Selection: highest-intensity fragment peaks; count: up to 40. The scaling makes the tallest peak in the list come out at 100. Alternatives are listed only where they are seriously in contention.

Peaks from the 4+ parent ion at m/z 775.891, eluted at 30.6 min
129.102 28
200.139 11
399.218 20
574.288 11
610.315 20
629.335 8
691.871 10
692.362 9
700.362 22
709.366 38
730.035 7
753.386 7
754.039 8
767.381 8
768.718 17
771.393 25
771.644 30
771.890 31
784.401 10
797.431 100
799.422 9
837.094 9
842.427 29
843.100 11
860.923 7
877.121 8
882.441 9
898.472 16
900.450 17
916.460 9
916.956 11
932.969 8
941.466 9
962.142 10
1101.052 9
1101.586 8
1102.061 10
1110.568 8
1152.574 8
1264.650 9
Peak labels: 200.139 = b2; 399.218 = y9(2+); 574.288 = b6; 610.315 = y13(2+); 629.335 = y7; 691.871 = b15(2+); 700.362 = y8; 709.366 = y15(2+); 768.718 = b23(3+); 771.393 = precursor-H2O(4+); 771.644 = precursor-NH3(4+); 771.890 = precursor-NH3(4+) isotope; 797.431 = y9; 842.427 = b17(2+); 843.100 = y26(3+); 882.441 = b10-H2O; 898.472 = y10; 900.450 = b10; 916.460 = y18(2+); 916.956 = y18(2+) isotope; 932.969 = b19-NH3(2+); 941.466 = b19(2+); 1101.052 = y22(2+); 1102.061 = b22(2+); 1152.574 = b23(2+)
Ranking:
1) AKGSETPGATPGSKIWDPTPSHTPAGAATPGR 90%
Formula: C134H210N40O45
Monoisotopic mass: 3099.5374 Da
Protein match: Splicing factor 3B subunit 1 (SF3B1, O75533)

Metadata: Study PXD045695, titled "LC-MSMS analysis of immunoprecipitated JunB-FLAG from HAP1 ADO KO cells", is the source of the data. Organism(s): Homo sapiens. Sample details: strain: HAP1; material: cells; genotype: ADO knockout, transfected with JUNB-FLAG plasmid; health: chronic myelogenous leukemia derived cell line; treatment: non-targeting control siRNA; dose: 25 nM siRNA; medium: IMDM; extract: JUNB-FLAG immunoprecipitation (Flag-Trap), Arg-C digest. How were the spectra acquired? On Orbitrap Eclipse, using HCD.